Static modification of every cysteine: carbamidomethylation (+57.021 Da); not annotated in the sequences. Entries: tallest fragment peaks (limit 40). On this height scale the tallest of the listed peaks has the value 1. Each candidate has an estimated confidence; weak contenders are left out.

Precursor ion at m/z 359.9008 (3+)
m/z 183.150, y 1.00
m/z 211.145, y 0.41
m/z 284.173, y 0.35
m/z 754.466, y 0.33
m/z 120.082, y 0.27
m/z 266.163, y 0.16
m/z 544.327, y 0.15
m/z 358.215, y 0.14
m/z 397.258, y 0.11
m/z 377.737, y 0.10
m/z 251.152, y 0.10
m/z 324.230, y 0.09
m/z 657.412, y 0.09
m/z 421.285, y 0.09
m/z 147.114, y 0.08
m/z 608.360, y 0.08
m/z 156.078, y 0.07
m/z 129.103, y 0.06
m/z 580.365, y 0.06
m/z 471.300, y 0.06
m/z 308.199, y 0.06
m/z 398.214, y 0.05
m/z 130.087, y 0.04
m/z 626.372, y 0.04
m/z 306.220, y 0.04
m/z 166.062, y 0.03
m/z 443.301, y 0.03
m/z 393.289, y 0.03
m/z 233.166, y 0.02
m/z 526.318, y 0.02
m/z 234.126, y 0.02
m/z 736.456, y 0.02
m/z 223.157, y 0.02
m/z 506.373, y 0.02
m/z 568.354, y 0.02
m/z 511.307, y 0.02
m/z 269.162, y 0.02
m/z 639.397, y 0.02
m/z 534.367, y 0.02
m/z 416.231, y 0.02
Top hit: LPLPLFIHK
Conf.: 98%
Could also be: n/a
Calculated monoisotopic mass: 1076.6746 Da | Precursor mass error: +5.5 ppm | Share of listed intensity explained: 91% | Bond coverage: 7 of 8 | From protein: Short-chain dehydrogenase/reductase (BmSDR1, D4Q9I1) | Observed mass: 1076.681 Da | Order not fixed by the main ion series: L1-P2
Ion assignments:
m/z 147.114: y1
m/z 284.173: y2
m/z 397.258: y3
m/z 544.327: y4
m/z 657.412: y5
m/z 754.466: y6
m/z 377.737: y6^2
m/z 211.145: b2
m/z 324.230: b3
m/z 421.285: b4
m/z 534.367: b5
m/z 129.103: y1-H2O
m/z 130.087: y1-NH3
m/z 266.163: y2-H2O
m/z 526.318: y4-H2O
m/z 306.220: b3-H2O
m/z 183.150: a2
m/z 393.289: a4
m/z 506.373: a5
m/z 223.157: int IH-CO
m/z 251.152: int IH
m/z 308.199: int PLP
m/z 358.215: int PLF
m/z 471.300: int LPLF
m/z 511.307: int LFIH
m/z 568.354: int PLPLF
m/z 608.360: int PLFIH
m/z 120.082: immonium F

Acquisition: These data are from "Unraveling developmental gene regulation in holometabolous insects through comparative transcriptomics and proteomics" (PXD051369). The sample material stems from Bombyx mori. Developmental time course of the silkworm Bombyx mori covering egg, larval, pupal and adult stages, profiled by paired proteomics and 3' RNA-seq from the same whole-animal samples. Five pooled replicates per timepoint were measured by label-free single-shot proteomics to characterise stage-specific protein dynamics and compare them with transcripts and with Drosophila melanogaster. Sample conditions: material: whole animal; time: egg, freshly laid (white); stage: egg. For digestion, trypsin was used. Measured on Orbitrap Exploris 480 (HCD).